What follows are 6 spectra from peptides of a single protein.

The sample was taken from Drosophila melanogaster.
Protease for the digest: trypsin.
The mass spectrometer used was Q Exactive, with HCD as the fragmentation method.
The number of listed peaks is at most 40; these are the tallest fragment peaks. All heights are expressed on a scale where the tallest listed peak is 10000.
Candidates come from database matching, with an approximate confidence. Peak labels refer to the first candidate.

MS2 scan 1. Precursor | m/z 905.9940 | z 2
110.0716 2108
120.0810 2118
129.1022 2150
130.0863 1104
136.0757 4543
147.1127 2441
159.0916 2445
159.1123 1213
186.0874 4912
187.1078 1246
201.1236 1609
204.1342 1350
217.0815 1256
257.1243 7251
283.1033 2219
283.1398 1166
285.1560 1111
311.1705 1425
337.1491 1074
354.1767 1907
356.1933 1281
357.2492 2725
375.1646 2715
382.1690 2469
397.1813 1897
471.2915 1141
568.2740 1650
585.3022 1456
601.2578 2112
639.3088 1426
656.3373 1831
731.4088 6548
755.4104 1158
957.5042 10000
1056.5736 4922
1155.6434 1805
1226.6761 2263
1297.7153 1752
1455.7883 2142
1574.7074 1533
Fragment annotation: {"y1-H2O+": 129.1022, "y1-NH3+": 130.0863, "imm(Y)": 136.0757, "y1+": 147.1127, "internal VS-CO": 159.1123, "b2+": 186.0874, "internal VS": 187.1078, "b3+": 257.1243, "internal NAV": 285.1560, "b4+": 356.1933, "y3+": 357.2492, "internal PYN": 375.1646, "y4+": 471.2915, "b7-NH3+": 568.2740, "b7+": 585.3022, "internal PEPYN": 601.2578, "b8-NH3+": 639.3088, "b8+": 656.3373, "y6+": 731.4088, "b9+": 755.4104, "y8+": 957.5042, "y9+": 1056.5736, "y10+": 1155.6434, "y11+": 1226.6761, "y12+": 1297.7153, "y14+": 1455.7883}
Shortlist:
1. ANAVSAAAVVPEPYNPLK (very likely)

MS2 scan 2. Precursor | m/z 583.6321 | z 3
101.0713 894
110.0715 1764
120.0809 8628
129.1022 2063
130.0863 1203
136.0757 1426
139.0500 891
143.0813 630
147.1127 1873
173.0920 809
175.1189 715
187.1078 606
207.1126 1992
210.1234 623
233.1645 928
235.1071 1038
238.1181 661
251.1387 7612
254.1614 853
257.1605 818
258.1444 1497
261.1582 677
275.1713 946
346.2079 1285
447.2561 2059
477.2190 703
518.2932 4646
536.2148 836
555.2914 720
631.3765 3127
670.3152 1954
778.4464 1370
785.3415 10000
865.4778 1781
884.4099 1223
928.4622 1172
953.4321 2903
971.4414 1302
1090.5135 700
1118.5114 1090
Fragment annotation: {"imm(Q)": 101.0713, "imm(F)": 120.0809, "y1-H2O+": 129.1022, "y1-NH3+": 130.0863, "y1+": 147.1127, "internal TA": 173.0920, "internal VS": 187.1078, "internal SF-CO": 207.1126, "internal FI-CO": 233.1645, "internal SF": 235.1071, "y5-NH3++": 251.1387, "b2+": 254.1614, "y2-H2O+": 257.1605, "y2-NH3+": 258.1444, "internal FI": 261.1582, "y2+": 275.1713, "y3+": 346.2079, "y4+": 447.2561, "b9-H2O++": 477.2190, "y5+": 518.2932, "b5+": 555.2914, "y6+": 631.3765, "b6+": 670.3152, "y7+": 778.4464, "b7+": 785.3415, "y8+": 865.4778, "b8+": 884.4099, "b9-H2O+": 953.4321, "b9+": 971.4414, "a10+": 1090.5135, "b10+": 1118.5114}
Shortlist:
1. RPETADDVSFIATAQK (near certain)

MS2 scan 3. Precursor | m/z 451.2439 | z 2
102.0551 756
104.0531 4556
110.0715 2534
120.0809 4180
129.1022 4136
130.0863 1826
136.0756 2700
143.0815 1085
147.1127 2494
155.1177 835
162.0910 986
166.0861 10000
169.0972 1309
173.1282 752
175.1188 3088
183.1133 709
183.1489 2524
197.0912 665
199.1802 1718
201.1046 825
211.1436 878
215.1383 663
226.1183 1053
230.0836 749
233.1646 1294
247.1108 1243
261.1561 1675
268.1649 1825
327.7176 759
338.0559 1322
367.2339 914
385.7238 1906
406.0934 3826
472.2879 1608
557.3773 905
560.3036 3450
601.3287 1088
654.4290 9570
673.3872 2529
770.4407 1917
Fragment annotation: {"imm(E)": 102.0551, "imm(M)": 104.0531, "y1-H2O+": 129.1022, "y1-NH3+": 130.0863, "y1+": 147.1127, "a2+": 201.1046, "y2+": 261.1561, "internal PLG": 268.1649, "y7++": 385.7238, "y5+": 560.3036, "y6+": 673.3872, "y7+": 770.4407}
Shortlist:
1. MPLGLENK (near certain)

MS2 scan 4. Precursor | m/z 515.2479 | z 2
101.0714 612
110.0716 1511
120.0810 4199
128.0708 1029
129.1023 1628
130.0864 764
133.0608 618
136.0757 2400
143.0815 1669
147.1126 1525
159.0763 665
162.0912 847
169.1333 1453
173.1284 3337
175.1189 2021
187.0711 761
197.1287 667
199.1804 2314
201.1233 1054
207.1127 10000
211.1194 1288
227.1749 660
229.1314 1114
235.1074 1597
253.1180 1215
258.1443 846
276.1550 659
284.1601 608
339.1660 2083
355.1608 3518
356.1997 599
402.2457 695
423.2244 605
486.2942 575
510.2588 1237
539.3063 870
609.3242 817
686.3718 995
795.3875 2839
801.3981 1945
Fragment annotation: {"imm(F)": 120.0810, "y1-H2O+": 129.1023, "y1-NH3+": 130.0864, "y1+": 147.1126, "a2+": 207.1127, "b2+": 235.1074, "y2-H2O+": 258.1443, "y2+": 276.1550, "y3+": 423.2244, "y4+": 510.2588, "y5+": 609.3242, "y7+": 795.3875}
Shortlist:
1. SFGEVSFEK (near certain)

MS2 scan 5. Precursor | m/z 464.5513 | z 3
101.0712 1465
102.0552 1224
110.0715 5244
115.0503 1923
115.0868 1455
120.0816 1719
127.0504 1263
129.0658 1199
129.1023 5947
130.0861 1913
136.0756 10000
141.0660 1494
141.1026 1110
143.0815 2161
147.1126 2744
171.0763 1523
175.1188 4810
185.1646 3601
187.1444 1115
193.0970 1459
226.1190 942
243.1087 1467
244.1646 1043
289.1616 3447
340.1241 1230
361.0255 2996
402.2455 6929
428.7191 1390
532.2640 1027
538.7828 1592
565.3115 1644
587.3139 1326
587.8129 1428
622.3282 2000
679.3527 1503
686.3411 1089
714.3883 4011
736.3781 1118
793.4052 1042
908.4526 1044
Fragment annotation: {"imm(Q)": 101.0712, "b2+": 115.0503, "internal GA": 129.0658, "imm(Y)": 136.0756, "y1+": 175.1188, "b4+": 243.1087, "y2+": 289.1616, "b5-NH3+": 340.1241, "y3+": 402.2455, "y4+": 565.3115, "y5+": 622.3282, "y6+": 679.3527, "y7+": 736.3781}
Shortlist:
1. GGAGNQGGGGGGYINR (near certain)

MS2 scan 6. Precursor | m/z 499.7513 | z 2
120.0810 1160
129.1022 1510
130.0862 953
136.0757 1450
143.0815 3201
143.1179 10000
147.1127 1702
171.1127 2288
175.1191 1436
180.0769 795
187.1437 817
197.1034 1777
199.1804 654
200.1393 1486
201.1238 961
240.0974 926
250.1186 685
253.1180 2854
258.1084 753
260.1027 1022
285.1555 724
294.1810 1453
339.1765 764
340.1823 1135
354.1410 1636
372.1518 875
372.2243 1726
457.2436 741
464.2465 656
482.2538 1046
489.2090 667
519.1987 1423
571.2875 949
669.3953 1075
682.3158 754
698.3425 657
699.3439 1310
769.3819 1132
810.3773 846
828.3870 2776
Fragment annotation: {"imm(F)": 120.0810, "y1-H2O+": 129.1022, "y1-NH3+": 130.0862, "imm(Y)": 136.0757, "a2+": 143.1179, "y1+": 147.1127, "b2+": 171.1127, "internal EQ-H2O": 240.0974, "internal EQ": 258.1084, "y2+": 294.1810, "internal EQN-H2O": 354.1410, "internal EQN": 372.1518, "y3+": 457.2436, "y4+": 571.2875, "y5-NH3+": 682.3158, "y5+": 699.3439, "y6-H2O+": 810.3773, "y6+": 828.3870}
Shortlist:
1. AVEQNYFK (near certain)

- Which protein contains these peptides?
  Caprin homolog (Capr, Q9I7D3).

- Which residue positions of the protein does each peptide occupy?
  ANAVSAAAVVPEPYNPLK (93-110), RPETADDVSFIATAQK (252-267), SFGEVSFEK (282-290), AVEQNYFK (487-494), GGAGNQGGGGGGYINR (931-946), MPLGLENK (953-960).

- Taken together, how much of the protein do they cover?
  In residues: 75 of 961, or 8%.